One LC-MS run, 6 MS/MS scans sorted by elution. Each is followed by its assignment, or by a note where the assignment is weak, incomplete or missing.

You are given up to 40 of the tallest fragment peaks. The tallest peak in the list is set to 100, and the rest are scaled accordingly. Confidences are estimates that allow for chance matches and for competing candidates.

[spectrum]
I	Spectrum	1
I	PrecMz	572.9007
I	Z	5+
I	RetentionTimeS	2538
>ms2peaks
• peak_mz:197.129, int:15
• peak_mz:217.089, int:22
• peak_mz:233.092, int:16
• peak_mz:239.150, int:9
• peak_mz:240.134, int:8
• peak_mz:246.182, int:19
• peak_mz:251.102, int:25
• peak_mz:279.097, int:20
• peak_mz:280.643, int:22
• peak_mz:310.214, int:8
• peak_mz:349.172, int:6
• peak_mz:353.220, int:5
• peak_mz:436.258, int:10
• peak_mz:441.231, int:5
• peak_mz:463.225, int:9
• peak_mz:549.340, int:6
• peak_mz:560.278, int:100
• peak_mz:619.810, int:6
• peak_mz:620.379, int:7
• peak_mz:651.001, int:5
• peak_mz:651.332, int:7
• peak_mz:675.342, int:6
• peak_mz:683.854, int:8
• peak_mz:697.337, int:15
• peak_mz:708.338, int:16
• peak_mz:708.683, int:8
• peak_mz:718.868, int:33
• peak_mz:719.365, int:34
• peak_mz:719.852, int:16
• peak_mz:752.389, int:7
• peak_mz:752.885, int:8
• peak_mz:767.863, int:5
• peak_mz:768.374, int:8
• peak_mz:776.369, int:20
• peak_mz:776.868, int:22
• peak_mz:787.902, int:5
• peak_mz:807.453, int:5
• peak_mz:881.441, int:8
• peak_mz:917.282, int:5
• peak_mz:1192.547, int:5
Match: QKPVLATGDYNVAHKEIDLAHPSSNR (prob. 90%)
Formula: C124H198N38O40; Cleavages seen: 11 of 25; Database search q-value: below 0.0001
What each peak is: 197.129 (internal PV); 239.150 (b2-H2O); 240.134 (b2-NH3); 251.102 (internal DY-CO); 279.097 (internal DY); 280.643 (y5²⁺); 310.214 (internal PVL); 349.172 (y6²⁺); 436.258 (b4-NH3); 441.231 (y8²⁺); 463.225 (y4); 549.340 (b5-NH3); 560.278 (y5); 619.810 (y11²⁺); 620.379 (b6-NH3); 651.001 (y17³⁺); 651.332 (y17³⁺ M+1); 675.342 (y12-NH3²⁺); 683.854 (y12²⁺); 697.337 (y6); 708.338 (y19³⁺); 752.389 (y13²⁺); 752.885 (y13²⁺ M+1); 768.374 (y7); 787.902 (y14²⁺)

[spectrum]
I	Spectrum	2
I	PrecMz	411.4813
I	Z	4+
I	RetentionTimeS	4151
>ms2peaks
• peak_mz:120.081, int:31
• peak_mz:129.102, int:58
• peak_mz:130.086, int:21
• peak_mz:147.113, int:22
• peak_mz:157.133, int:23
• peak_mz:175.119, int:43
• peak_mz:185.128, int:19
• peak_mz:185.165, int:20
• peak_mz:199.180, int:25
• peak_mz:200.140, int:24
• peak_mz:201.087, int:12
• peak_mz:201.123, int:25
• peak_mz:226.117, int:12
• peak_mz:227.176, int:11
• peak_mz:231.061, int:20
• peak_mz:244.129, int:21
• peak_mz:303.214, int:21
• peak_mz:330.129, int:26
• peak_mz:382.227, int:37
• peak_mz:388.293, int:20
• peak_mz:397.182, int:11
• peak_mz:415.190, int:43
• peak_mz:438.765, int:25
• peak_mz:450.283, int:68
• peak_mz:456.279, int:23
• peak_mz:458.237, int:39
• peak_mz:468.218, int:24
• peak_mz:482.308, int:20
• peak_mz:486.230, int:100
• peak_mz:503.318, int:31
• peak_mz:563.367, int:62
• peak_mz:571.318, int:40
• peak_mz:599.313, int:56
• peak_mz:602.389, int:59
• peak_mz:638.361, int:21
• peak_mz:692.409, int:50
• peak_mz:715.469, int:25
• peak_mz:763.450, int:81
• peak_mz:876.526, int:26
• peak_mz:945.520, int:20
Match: EREALVDDIVDKIK (prob. 99%)
Formula: C71H123N19O25; Cleavages seen: 9 of 13; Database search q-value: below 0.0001
What each peak is: 129.102 (y1-H2O); 130.086 (y1-NH3); 147.113 (y1); 330.129 (internal VDD); 388.293 (y3); 397.182 (b3-H2O); 415.190 (b3); 456.279 (internal IVDK); 458.237 (a4); 468.218 (b4-H2O); 486.230 (b4); 503.318 (y4); 571.318 (a5); 599.313 (b5); 602.389 (y5); 715.469 (y6); 945.520 (y8)

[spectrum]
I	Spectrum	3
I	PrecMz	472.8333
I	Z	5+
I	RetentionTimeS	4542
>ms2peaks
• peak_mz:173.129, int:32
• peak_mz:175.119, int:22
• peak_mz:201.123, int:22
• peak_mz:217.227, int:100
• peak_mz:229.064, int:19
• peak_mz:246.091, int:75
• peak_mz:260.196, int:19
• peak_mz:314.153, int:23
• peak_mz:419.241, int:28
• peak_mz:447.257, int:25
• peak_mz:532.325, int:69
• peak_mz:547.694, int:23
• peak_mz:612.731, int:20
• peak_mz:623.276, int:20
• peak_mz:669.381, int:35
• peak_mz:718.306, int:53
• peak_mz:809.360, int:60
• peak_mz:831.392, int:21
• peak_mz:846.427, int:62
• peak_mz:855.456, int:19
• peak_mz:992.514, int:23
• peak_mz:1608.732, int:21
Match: MNIESLGNGDSHLHWHLFPR (prob. 90%)
Formula: C105H154N32O29S; Cleavages seen: 7 of 19; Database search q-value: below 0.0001
What each peak is: 175.119 (y1); 229.064 (b2-NH3); 246.091 (b2); 419.241 (y3); 532.325 (y4); 669.381 (y5); 855.456 (y6); 992.514 (y7)

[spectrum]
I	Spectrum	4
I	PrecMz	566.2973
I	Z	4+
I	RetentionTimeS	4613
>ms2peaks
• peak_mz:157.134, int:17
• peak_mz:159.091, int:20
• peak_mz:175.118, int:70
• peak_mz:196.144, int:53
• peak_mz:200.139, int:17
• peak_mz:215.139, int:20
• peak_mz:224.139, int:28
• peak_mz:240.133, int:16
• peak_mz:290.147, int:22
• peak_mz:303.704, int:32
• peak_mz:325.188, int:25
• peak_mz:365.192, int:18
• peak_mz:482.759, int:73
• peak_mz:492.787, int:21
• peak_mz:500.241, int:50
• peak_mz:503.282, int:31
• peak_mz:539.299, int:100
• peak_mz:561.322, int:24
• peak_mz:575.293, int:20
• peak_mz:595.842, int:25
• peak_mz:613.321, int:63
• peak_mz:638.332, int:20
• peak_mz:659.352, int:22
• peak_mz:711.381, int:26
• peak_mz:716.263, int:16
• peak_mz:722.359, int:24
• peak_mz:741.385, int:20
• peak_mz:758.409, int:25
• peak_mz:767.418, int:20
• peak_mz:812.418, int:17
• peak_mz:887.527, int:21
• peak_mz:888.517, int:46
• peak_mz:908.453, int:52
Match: RPLGHFAGQLIMEAQLMGHR (prob. 90%)
Formula: C99H160N32O25S2; Cleavages seen: 9 of 19; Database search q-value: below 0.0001
What each peak is: 175.118 (y1); 482.759 (b9²⁺); 500.241 (y4); 539.299 (b10²⁺); 561.322 (b5); 595.842 (b11²⁺); 613.321 (y5); 741.385 (y6); 812.418 (y7)

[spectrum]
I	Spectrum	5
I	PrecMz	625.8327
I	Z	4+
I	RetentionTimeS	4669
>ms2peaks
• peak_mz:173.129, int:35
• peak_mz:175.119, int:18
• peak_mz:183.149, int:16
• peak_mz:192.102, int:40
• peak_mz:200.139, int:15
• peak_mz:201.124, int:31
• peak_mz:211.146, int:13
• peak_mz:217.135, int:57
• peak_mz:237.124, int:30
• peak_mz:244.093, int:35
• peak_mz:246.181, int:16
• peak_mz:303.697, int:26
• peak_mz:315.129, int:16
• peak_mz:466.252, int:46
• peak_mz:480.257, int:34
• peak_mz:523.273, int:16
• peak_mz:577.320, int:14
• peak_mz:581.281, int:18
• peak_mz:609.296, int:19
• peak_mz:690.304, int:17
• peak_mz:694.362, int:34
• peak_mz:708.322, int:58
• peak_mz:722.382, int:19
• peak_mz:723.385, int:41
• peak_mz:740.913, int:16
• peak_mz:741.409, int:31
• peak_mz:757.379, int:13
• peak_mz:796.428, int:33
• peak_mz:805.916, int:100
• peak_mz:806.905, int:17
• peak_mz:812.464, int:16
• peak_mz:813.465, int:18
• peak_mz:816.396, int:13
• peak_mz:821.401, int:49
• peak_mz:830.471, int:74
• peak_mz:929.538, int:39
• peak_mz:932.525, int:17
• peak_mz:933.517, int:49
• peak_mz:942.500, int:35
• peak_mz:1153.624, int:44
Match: AKDYTELAQDIVSHVGGKDNIVK (prob. 90%)
Formula: C109H178N30O37; Cleavages seen: 8 of 22; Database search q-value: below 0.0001
What each peak is: 200.139 (b2); 246.181 (y2); 315.129 (internal AQD); 577.320 (y11²⁺); 690.304 (b6-H2O); 708.322 (b6); 740.913 (y14²⁺); 796.428 (y15-NH3²⁺); 812.464 (y8-H2O); 821.401 (b7); 830.471 (y8); 929.538 (y9); 1153.624 (y11)

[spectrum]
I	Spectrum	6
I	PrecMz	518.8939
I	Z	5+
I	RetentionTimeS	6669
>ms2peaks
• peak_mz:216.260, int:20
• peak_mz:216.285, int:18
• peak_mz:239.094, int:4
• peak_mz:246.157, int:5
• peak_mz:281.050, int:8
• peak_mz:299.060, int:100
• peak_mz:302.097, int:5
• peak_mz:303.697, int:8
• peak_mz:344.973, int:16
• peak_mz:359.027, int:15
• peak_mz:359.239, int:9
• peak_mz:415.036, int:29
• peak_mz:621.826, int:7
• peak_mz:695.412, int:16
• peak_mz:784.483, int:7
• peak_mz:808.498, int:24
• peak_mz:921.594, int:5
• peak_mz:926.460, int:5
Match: TNRPLLIIADDVDGEALPTLVLNK (prob. 60%); or something else (prob. 40%)
What each peak is: 695.412 (b6); 784.483 (y7); 808.498 (b7); 921.594 (b8)

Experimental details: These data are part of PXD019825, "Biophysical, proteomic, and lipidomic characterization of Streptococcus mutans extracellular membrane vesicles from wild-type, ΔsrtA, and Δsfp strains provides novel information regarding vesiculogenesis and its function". Source organism: Streptococcus mutans serotype C. Sample conditions: material: cytoplasmic membrane; medium: Terleckyj defined medium; genotype: srtA deletion. The protein sample was treated with trypsin for digestion. The mass spectrometer was Q Exactive HF.